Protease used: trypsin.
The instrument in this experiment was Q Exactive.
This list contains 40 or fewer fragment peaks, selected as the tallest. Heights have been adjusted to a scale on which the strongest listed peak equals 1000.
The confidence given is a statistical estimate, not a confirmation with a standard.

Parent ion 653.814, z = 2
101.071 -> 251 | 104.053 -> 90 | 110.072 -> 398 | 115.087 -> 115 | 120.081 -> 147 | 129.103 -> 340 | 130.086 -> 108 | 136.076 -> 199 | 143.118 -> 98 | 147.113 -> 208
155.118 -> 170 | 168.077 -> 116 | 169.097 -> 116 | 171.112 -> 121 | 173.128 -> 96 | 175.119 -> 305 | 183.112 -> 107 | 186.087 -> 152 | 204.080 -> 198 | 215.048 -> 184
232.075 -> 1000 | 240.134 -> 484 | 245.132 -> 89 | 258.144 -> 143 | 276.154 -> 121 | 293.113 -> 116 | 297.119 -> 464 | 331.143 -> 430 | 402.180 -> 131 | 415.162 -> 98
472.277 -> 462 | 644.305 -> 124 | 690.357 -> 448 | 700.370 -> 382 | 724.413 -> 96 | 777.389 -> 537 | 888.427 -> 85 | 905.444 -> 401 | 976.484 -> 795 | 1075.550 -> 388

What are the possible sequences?
AC[+57.0215]VAQSPEFAAR
Confidence in the match: 99%

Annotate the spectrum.
101.071 [immonium Q], 120.081 [immonium F], 143.118 [int. VA-CO], 171.112 [int. VA], 175.119 [y1], 204.080 [a2], 232.075 [b2], 331.143 [b3], 402.180 [b4], 690.357 [y6], 777.389 [y7], 888.427 [y8-NH3], 905.444 [y8], 976.484 [y9], 1075.550 [y10]